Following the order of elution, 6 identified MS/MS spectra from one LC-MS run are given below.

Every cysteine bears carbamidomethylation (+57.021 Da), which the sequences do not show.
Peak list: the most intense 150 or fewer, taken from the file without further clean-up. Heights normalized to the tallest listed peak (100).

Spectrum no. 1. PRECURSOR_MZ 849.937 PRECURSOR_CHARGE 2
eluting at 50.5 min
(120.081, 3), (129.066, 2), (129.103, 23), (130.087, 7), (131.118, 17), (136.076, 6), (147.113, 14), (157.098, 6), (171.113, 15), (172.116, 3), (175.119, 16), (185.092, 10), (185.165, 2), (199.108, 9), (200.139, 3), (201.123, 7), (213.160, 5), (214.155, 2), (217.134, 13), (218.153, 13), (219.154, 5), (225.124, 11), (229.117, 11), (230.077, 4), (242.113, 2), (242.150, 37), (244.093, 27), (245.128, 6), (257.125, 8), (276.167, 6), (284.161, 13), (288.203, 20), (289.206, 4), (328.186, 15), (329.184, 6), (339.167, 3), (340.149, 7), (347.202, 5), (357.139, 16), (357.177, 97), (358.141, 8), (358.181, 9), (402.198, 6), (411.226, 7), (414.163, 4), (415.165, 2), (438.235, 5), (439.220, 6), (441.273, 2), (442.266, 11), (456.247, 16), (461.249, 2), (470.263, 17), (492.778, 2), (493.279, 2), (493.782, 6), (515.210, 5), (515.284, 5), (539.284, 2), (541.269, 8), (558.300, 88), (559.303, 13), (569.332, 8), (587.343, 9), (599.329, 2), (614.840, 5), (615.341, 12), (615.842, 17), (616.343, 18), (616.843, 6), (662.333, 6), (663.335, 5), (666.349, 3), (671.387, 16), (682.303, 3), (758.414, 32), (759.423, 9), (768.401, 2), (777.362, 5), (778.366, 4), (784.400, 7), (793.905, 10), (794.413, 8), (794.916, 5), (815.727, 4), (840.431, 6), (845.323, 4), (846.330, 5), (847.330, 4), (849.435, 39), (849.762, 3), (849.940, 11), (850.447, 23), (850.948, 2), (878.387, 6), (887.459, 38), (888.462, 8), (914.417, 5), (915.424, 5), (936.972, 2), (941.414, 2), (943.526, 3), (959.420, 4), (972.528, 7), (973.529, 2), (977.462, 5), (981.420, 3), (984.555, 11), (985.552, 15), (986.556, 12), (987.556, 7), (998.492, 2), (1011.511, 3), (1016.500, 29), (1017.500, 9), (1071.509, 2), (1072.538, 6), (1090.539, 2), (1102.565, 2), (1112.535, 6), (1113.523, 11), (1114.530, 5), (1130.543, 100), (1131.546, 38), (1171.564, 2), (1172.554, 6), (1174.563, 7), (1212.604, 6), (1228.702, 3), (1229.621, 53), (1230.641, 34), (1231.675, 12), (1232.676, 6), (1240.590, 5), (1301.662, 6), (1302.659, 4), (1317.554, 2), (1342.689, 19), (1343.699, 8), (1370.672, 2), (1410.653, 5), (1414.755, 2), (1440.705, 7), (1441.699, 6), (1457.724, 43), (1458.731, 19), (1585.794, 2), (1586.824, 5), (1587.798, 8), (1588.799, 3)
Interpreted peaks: y1 +R (175.119), y2 +T (276.167), y3 +A (347.202), y4 +N (461.249), y5 +P (558.300), y6 +L (671.387), y7 +S (758.414), y8 +E (887.459), y9 +E (1016.500), y10 +N (1130.543), y11 +V (1229.621), y12 +L (1342.689), y13 +D (1457.724), y14 +Q (1585.794), b2 +IQ (242.150), b3 +D (357.177), b4 +L (470.263), b5 +V (569.332), y5-NH3 (541.269), y9-H2O (998.492), y10-H2O (1112.535), y10-NH3 (1113.523), y13-NH3 (1440.705), b2-NH3 (225.124), b3-H2O (339.167), b3-NH3 (340.149), b6-NH3 (666.349), a2 (214.155), a3 (329.184), a4 (442.266), precursor(2+) (849.940), internal-LV-CO (185.165), internal-SL (201.123), internal-LV (213.160), internal-DL (229.117), internal-QD (244.093), internal-DLV (328.186), internal-QDLV (456.247), b3 13C (358.181), y5 13C (559.303), y7 13C (759.423), precursor(2+) 13C (850.447), precursor(2+) 13C2 (850.948), y8 13C (888.462), y9 13C (1017.500), y10-NH3 13C (1114.530), y10 13C (1131.546), y12 13C (1343.699), y13-NH3 13C (1441.699), y13 13C (1458.731)
Matches:
1. IQDLVNEESLPNATR (99%)
Formula: C71H119N21O27
Intensity explained: 57%
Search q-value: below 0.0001
Protein's organism: Myxococcus xanthus
Order taken from the database: none

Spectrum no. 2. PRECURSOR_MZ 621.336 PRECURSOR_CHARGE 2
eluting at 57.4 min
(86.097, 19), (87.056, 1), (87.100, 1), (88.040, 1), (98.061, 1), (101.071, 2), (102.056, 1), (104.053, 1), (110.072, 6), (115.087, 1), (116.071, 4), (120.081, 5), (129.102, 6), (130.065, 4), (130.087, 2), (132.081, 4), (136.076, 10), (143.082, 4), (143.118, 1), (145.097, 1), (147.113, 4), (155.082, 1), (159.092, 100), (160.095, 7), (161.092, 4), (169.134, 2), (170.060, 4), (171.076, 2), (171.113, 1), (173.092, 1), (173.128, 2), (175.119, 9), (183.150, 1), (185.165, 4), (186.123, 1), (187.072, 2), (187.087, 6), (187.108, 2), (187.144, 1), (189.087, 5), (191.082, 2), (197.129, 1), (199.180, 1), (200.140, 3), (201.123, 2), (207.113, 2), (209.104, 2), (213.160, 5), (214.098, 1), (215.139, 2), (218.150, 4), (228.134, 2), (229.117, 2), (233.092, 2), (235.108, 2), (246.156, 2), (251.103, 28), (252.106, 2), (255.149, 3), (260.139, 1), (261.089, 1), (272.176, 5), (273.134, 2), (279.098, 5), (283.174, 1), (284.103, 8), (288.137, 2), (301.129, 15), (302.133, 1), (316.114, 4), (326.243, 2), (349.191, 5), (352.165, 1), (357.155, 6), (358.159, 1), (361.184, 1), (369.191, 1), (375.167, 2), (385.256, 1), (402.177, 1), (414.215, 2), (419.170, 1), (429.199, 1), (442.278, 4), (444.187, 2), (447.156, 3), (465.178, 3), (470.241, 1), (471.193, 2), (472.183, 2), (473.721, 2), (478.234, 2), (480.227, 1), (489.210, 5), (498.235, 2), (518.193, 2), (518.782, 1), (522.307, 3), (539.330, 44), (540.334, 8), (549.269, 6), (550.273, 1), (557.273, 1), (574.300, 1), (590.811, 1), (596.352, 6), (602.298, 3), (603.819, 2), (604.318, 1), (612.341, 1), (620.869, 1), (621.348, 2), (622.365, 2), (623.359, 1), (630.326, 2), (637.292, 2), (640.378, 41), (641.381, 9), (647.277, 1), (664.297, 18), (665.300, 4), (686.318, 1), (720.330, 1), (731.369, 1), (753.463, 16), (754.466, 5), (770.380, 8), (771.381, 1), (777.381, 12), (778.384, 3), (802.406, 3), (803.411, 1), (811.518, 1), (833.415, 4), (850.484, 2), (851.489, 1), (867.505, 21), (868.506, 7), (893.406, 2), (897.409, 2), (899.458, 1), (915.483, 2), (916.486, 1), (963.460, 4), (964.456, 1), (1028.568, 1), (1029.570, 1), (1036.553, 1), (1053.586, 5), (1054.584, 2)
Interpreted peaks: y1 +R (175.119), y3 +PI (385.256), y4 +G (442.278), y5 +P (539.330), y6 +T (640.378), y7 +I (753.463), y8 +N (867.505), y9 +W (1053.586), b2 +ST (189.087), b3 +W (375.167), b4 +N (489.210), b5 +I (602.298), y5-NH3 (522.307), y8-NH3 (850.484), y9-NH3 (1036.553), y9-NH3(2+) (518.782), b2-H2O (171.076), b3-H2O (357.155), b4-NH3 (472.183), b6-NH3 (686.318), a2 (161.092), a5 (574.300), internal-PG (155.082), internal-IT-CO (187.144), internal-IT-H2O (197.129), internal-NI-CO (200.140), internal-IT (215.139), internal-NI (228.134), internal-WN-CO (273.134), internal-WN (301.129), internal-TWN (402.177), internal-WNI (414.215), imm(L/I) (86.097), imm(N) (87.056), imm(W) (159.092), imm(L/I) 13C (87.100), imm(W) 13C (160.095), internal-WN 13C (302.133), b3-H2O 13C (358.159), y5 13C (540.334), y6 13C (641.381), y7 13C (754.466), y8-NH3 13C (851.489), y8 13C (868.506), y9 13C (1054.584)
Matches:
1. STWNITPGPIR (99%)
Formula: C56H88N16O16
Intensity explained: 55%
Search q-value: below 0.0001
Protein's organism: Myxococcus xanthus
Order taken from the database: S1-T2, P9-I10

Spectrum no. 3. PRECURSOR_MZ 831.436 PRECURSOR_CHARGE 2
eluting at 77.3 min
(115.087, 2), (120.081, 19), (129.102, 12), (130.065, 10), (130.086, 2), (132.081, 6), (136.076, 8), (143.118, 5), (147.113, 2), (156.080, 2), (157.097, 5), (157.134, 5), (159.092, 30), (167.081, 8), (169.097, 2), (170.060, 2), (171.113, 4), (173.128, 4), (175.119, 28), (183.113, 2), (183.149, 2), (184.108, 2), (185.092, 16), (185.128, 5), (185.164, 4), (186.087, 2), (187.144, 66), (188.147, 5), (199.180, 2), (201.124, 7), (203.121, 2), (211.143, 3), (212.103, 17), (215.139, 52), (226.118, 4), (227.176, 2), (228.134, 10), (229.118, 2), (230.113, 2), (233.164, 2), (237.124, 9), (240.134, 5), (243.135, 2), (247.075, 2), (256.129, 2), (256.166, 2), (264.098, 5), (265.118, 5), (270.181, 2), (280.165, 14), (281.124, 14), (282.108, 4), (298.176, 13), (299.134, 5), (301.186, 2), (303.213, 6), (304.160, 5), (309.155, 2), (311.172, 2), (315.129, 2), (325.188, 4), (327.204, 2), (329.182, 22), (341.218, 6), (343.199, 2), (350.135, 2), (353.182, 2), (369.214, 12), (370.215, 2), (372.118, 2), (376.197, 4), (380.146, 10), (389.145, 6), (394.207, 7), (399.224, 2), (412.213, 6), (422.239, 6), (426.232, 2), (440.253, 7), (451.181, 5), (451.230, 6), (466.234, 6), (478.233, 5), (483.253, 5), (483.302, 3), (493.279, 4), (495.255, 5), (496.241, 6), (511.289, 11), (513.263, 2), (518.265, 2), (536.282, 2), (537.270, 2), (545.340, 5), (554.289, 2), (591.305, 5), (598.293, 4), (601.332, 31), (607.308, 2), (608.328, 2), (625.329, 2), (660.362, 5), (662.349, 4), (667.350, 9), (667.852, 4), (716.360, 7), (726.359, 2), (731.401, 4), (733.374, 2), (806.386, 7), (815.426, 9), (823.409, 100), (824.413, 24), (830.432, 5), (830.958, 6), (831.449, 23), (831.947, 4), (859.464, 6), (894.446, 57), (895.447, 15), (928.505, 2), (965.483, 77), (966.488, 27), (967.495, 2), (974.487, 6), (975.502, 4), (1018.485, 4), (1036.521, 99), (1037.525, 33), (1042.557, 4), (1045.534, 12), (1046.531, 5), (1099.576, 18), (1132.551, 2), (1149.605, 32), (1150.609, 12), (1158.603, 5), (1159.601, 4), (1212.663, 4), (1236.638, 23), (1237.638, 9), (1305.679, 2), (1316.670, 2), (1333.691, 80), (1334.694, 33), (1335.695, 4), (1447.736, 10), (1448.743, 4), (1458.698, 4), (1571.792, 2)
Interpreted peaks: y1 +R (175.119), y2 +E (304.160), y3 +F (451.230), y4 +F (598.293), y5 +Q (726.359), y6 +P (823.409), y7 +A (894.446), y8 +A (965.483), y9 +A (1036.521), y10 +L (1149.605), y11 +S (1236.638), y12 +P (1333.691), y12(2+) (667.350), y13 +N (1447.736), b2 +TL (215.139), b3 +N (329.182), b4 +P (426.232), b5 +S (513.263), y6-NH3 (806.386), y12-NH3 (1316.670), b3-H2O (311.172), b5-H2O (495.255), b5-NH3 (496.241), a2 (187.144), a3 (301.186), internal-PS-CO (157.097), internal-LA-CO (157.134), internal-PS-H2O (167.081), internal-AP (169.097), internal-SL-CO (173.128), internal-SL-H2O (183.113), internal-NP-CO (184.108), internal-PS (185.092), internal-LA (185.128), internal-SL (201.124), internal-NP (212.103), internal-PQ (226.118), internal-LN (228.134), internal-AAP (240.134), internal-LAA (256.166), internal-PSL-H2O (280.165), internal-NPS-H2O (281.124), internal-PSL (298.176), internal-NPS (299.134), internal-LNP (325.188), internal-LAAA (327.204), internal-SLAA (343.199), internal-PSLA (369.214), internal-PSLAA (440.253), internal-PSLAAA (511.289), imm(F) (120.081), a2 13C (188.147), internal-PSLA 13C (370.215), y12(2+) 13C (667.852), y6 13C (824.413), y7 13C (895.447), y8 13C (966.488), y8 13C2 (967.495), y9 13C (1037.525), y10 13C (1150.609), y11 13C (1237.638), y12 13C (1334.694), y12 13C2 (1335.695), y13 13C (1448.743)
Matches:
1. TLNPSLAAAPQFFER (99%)
Formula: C76H116N20O22
Intensity explained: 71%
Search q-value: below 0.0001
Protein's organism: Myxococcus xanthus
Order taken from the database: T1-L2

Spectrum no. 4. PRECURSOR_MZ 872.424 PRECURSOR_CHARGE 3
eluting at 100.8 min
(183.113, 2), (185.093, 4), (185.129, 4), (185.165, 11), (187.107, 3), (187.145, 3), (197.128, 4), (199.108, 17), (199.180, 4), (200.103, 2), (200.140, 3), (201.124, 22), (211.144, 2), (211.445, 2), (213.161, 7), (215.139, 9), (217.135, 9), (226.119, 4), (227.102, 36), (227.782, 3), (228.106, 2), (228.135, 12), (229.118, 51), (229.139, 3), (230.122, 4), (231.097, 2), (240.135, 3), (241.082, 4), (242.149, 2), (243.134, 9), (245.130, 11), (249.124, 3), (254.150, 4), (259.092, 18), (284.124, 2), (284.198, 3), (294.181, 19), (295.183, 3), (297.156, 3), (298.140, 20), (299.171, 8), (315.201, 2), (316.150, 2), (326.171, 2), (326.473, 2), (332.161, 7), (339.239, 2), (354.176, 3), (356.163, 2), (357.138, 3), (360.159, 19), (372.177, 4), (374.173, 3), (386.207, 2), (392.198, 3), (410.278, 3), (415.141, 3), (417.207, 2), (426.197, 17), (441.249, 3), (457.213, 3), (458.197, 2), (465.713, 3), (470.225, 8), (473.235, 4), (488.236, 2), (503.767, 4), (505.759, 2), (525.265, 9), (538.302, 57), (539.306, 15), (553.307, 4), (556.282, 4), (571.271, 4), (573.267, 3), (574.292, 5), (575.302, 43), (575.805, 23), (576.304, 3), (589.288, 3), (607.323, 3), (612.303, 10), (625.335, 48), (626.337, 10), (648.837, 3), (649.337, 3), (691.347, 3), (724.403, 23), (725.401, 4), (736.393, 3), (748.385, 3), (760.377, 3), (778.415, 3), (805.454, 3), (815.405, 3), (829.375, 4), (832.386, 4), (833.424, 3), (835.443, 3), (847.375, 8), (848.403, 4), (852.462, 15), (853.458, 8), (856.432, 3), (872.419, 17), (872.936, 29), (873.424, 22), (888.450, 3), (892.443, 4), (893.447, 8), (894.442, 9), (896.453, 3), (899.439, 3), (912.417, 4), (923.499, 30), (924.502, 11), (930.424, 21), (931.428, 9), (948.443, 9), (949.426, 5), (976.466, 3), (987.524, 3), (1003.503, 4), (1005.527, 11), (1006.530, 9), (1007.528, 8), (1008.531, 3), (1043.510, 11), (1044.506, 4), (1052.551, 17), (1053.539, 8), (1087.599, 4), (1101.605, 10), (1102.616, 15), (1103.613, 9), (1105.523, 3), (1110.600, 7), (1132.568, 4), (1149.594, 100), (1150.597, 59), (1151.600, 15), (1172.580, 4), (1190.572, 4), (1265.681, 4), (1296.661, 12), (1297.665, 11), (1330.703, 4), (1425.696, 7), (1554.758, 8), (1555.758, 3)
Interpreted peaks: y2 +FK (294.181), y3 +F (441.249), y4 +P (538.302), y5 +S (625.335), y6 +V (724.403), y7 +Q (852.462), y8 +A (923.499), y9 +E (1052.551), y10 +P (1149.594), y10(2+) (575.302), y11 +F (1296.661), y11(2+) (648.837), y12 +E (1425.696), y13 +E (1554.758), b2 +VE (229.118), b3 +M (360.159), b5 +LT (574.292), b9 (948.443), b11 +IE (1190.572), y5-H2O (607.323), y7-NH3 (835.443), y10-NH3 (1132.568), b5-H2O (556.282), b8-H2O (829.375), b9-H2O (930.424), b10-H2O (1043.510), a2 (201.124), a3 (332.161), precursor(3+) (872.419), internal-SP (185.093), internal-VS (187.107), internal-LT-CO (187.145), internal-LT-H2O (197.128), internal-PE-CO (199.108), internal-AQ (200.103), internal-QV-CO (200.140), internal-LT (215.139), internal-ML-CO (217.135), internal-PE (227.102), internal-QV (228.135), internal-EE-CO (231.097), internal-EE-H2O (241.082), internal-IE (243.134), internal-ML (245.130), internal-EE (259.092), internal-PEA (298.140), internal-AQV (299.171), internal-EML-H2O (356.163), internal-IEE (372.177), internal-EML (374.173), internal-AQVS (386.207), internal-PFF (392.198), internal-PEAQ (426.197), internal-PEAQV (525.265), internal-PEAQVS (612.303), internal-PE 13C (228.106), internal-QV 13C (229.139), b2 13C (230.122), y2 13C (295.183), y4 13C (539.306), y10(2+) 13C (575.805), y10(2+) 13C2 (576.304), y5 13C (626.337), y11(2+) 13C (649.337), y6 13C (725.401), y7 13C (853.458), y8 13C (924.502), b9-H2O 13C (931.428), b10-H2O 13C (1044.506), y10 13C (1150.597), y10 13C2 (1151.600), y11 13C (1297.665), y13 13C (1555.758)
Matches:
1. VEMLTSDATIEEFPEAQVSPFFK (99%)
Formula: C119H179N25O39S
Intensity explained: 73%
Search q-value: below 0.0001
Protein's organism: Myxococcus xanthus
Order taken from the database: V1-E2, L4-T5, S6-T9, F22-K23

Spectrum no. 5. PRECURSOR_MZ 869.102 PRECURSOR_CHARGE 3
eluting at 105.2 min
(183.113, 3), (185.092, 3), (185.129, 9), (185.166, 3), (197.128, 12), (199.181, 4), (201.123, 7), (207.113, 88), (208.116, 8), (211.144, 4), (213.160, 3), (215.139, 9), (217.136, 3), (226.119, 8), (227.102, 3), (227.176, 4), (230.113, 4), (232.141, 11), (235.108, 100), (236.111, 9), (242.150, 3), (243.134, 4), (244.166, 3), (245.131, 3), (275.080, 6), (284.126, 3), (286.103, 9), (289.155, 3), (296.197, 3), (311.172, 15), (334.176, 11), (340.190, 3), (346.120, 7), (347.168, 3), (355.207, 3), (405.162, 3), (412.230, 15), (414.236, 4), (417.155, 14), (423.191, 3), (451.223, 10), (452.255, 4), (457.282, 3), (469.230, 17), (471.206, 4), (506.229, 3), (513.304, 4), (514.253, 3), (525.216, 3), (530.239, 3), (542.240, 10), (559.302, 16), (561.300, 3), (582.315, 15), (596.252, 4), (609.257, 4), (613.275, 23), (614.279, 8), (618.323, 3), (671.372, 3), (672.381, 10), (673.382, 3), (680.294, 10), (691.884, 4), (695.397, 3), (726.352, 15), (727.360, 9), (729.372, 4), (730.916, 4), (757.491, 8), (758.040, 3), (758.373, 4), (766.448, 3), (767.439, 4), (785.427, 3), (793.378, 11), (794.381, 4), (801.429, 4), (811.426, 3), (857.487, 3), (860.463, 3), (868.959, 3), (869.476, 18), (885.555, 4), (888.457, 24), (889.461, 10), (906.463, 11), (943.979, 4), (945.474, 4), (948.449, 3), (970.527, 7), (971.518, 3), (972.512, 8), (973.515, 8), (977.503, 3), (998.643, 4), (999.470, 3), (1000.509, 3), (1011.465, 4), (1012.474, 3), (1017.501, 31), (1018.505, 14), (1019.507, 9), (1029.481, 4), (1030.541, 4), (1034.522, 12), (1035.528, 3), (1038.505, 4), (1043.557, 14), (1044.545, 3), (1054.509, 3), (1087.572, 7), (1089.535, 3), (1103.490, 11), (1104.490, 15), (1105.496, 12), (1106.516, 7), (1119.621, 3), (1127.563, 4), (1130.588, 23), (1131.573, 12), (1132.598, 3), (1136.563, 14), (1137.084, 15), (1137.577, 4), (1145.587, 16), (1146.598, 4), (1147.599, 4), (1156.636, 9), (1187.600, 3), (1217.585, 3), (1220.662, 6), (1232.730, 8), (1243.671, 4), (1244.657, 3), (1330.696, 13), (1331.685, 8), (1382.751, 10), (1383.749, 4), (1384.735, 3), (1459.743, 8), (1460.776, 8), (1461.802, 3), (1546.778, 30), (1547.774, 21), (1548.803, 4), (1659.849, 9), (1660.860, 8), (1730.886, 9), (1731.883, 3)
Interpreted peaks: y3 +HAK (355.207), y4 +G (412.230), y5 +F (559.302), y6 +L (672.381), y7 +E (801.429), y8 +S (888.457), y9 +E (1017.501), y10 +L (1130.588), y11 +L (1243.671), y12 +S (1330.696), y13 +E (1459.743), y14 +S (1546.778), y15 +I (1659.849), y16 +A (1730.886), y19(2+) +NCA (1038.505), y21(2+) +PV (1136.563), b2 +SF (235.108), b3 +V (334.176), y2-NH3 (201.123), y21-H2O(2+) (1127.563), a2 (207.113), internal-AI (185.129), internal-VP (197.128), internal-LL-CO (199.181), internal-LE-CO (215.139), internal-LL (227.176), internal-LE (243.134), internal-NC (275.080), internal-VPV (296.197), internal-PVN (311.172), internal-NCA (346.120), internal-NCAA (417.155), internal-PVNCA (542.240), internal-PVNCAA (613.275), a2 13C (208.116), b2 13C (236.111), internal-PVNCAA 13C (614.279), y6 13C (673.382), y8 13C (889.461), y9 13C (1018.505), y9 13C2 (1019.507), y14 13C (1547.774), y15 13C (1660.860), y16 13C (1731.883)
Matches:
1. SFVPVNCAAISESLLESELFGHAK (99%)
Formula: C116H181N29O37S
Intensity explained: 52%
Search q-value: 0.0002
Protein's organism: Myxococcus xanthus
Order taken from the database: S1-F2, P4-V5, N6-A8, H22-K24

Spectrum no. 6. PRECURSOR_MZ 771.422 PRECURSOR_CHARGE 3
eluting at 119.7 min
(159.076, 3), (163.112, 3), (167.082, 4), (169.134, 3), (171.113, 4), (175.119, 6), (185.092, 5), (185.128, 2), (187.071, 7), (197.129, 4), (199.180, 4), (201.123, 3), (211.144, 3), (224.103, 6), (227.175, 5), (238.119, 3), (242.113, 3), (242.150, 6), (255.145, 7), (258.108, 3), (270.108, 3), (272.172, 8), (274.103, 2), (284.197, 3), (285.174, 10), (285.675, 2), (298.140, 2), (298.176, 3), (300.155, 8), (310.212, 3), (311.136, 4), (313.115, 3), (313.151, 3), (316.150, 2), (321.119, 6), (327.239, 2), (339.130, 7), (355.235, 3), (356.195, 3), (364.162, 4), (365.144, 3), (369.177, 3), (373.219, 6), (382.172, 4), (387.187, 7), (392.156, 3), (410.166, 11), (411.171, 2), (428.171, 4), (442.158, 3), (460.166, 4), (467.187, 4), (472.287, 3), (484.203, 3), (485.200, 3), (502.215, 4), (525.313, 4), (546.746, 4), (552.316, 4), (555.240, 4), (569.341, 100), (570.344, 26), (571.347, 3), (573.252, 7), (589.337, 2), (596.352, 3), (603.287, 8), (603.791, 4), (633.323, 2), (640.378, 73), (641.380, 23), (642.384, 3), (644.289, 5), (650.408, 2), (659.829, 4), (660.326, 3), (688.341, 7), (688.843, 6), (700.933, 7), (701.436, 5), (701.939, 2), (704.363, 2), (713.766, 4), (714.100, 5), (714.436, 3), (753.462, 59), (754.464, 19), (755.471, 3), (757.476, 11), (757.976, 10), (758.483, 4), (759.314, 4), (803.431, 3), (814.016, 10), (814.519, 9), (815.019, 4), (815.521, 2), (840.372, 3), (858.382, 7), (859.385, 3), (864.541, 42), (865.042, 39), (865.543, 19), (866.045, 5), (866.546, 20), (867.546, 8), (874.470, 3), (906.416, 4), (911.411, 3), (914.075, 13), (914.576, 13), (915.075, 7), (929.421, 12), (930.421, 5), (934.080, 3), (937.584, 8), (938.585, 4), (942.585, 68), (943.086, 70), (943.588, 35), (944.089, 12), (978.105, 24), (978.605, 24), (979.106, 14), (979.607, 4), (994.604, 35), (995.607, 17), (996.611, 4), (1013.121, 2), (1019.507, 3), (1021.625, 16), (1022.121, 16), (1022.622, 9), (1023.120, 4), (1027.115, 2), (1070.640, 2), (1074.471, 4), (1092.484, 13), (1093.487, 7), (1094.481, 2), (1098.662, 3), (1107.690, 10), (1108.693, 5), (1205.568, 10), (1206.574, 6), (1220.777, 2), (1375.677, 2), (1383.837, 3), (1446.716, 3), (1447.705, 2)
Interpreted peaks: y1 +R (175.119), y2 +P (272.172), y3 +T (373.219), y4 +V (472.287), y5 +P (569.341), y5(2+) (285.174), y6 +A (640.378), y7 +L (753.462), y8 +L (866.546), y9 +A (937.584), y10 +G (994.604), y11 +L (1107.690), y12 +L (1220.777), y13 +Y (1383.837), b2 +AD (187.071), b3 +L (300.155), b4 +S (387.187), b5 +D (502.215), b6 +A (573.252), b7 +A (644.289), b8 +D (759.314), b9 +V (858.382), b10 +A (929.421), b11 +Y (1092.484), b12 +L (1205.568), b14 +LG (1375.677), b15 +A (1446.716), y2-NH3 (255.145), y3-NH3 (356.195), y5-NH3 (552.316), b4-H2O (369.177), b5-H2O (484.203), b6-H2O (555.240), b9-H2O (840.372), b10-H2O (911.411), b11-H2O (1074.471), a2 (159.076), internal-PV-CO (169.134), internal-VA (171.113), internal-AL (185.128), internal-PV (197.129), internal-LL-CO (199.180), internal-LS (201.123), internal-LL (227.175), internal-LGA (242.150), internal-DAA (258.108), internal-SDA (274.103), internal-LLG (284.197), internal-DLS-H2O (298.140), internal-PVT (298.176), internal-DLS (316.150), internal-LLGA (355.235), y5(2+) 13C (285.675), y5 13C (570.344), y5 13C2 (571.347), y6 13C (641.380), y6 13C2 (642.384), y7 13C (754.464), y7 13C2 (755.471), b9 13C (859.385), y8 13C (867.546), b10 13C (930.421), y9 13C (938.585), y10 13C (995.607), y10 13C2 (996.611), b11 13C (1093.487), b11 13C2 (1094.481), y11 13C (1108.693), b12 13C (1206.574)
Matches:
1. ADLSDAADVAYLLGALLAPVTPR (99%)
Formula: C104H170N26O33
Intensity explained: 49%
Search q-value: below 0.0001
Protein's organism: Myxococcus xanthus
Order taken from the database: A1-D2

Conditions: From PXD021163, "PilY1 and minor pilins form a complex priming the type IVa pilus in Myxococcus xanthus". The sample was prepared from Myxococcus xanthus DK 1622. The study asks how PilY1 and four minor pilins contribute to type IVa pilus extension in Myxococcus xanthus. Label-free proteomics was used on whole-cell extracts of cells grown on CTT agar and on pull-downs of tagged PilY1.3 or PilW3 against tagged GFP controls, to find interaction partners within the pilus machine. Conditions of this sample: strain: DK1622 derivative. The peptides come from proteins digested with trypsin. Note that the instrument was Q Exactive.